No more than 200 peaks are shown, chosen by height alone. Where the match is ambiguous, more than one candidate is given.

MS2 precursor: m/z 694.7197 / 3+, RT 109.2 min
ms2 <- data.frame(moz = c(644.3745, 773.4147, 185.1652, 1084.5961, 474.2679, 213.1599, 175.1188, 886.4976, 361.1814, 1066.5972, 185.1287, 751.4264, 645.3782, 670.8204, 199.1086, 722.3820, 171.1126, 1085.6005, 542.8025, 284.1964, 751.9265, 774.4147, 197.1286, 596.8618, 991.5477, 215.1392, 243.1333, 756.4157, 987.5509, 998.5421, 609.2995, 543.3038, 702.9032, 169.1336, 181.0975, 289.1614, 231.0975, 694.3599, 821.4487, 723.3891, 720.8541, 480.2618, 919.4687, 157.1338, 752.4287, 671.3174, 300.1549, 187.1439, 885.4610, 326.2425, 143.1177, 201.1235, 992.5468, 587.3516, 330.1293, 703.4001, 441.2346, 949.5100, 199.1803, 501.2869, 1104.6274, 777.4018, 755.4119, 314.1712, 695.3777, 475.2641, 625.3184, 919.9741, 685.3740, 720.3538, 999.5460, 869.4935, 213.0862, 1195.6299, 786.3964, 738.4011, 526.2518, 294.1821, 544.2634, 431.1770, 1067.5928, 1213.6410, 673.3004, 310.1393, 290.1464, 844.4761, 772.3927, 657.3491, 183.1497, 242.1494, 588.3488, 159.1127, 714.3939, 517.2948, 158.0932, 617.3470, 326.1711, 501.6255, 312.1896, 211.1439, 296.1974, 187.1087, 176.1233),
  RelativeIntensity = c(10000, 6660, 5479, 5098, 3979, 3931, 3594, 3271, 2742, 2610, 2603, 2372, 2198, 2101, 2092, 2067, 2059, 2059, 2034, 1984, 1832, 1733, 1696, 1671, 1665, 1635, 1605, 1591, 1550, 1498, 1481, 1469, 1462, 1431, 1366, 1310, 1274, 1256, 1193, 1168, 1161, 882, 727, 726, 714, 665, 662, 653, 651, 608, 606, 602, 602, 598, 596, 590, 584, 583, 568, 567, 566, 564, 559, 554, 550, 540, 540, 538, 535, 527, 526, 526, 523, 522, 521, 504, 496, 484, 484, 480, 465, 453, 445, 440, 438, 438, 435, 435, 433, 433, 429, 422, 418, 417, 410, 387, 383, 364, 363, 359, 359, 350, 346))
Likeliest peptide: LVLTEEALEPTLEGILADR
Reliability: 0.99
Modifications: none; Formula: C92H156N22O32; Monoisotopic mass: 2081.1256 Da; Bond coverage: 15 of 18; Organism: Myxococcus xanthus; Order not shown by the fragments: L1-V2, T4-E6
Fragment matches: internal-GI-CO at 143.12; internal-AL-CO at 157.13; y1-NH3 at 158.09; internal-GI at 171.11; y1 at 175.12; y1 iso1 at 176.12; y3 2+ at 181.10; internal-AL at 185.13; a2 at 185.17; internal-LT-CO at 187.14; internal-LT-H2O at 197.13; internal-PT at 199.11; internal-TE-H2O at 213.09; b2 at 213.16; internal-LT at 215.14; internal-TE at 231.10; internal-LE at 243.13; internal-GIL at 284.20; y2 at 290.15; y5 2+ at 294.18; internal-LEG at 300.15; internal-PTL at 312.19; y6-NH3 2+ at 314.17; b3 at 326.24; internal-EEA at 330.13; y3 at 361.18; internal-TEEA at 431.18; internal-LEPT at 441.23; y4 at 474.27; y10 2+ at 542.80; y10 2+ iso1 at 543.30; y5 at 587.35; y6 at 644.37; y6 iso1 at 645.38; b6 at 685.37; b7-H2O at 738.40; y7-H2O at 755.41; b7 at 756.42; y7 at 773.41; y7 iso1 at 774.41; b8 at 869.49; y8 at 886.50; y9 at 987.55; b9 at 998.54; b9 iso1 at 999.55; y10-H2O at 1066.60; y10-H2O iso1 at 1067.59; y10 at 1084.60; y10 iso1 at 1085.60; y11-H2O at 1195.63; y11 at 1213.64

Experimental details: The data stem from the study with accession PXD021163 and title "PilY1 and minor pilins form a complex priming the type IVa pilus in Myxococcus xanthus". In terms of species, the sample is from Myxococcus xanthus DK 1622. Conditions of this sample: strain: DK1622 derivative. enzyme=trypsin. The mass spectrometer was Q Exactive.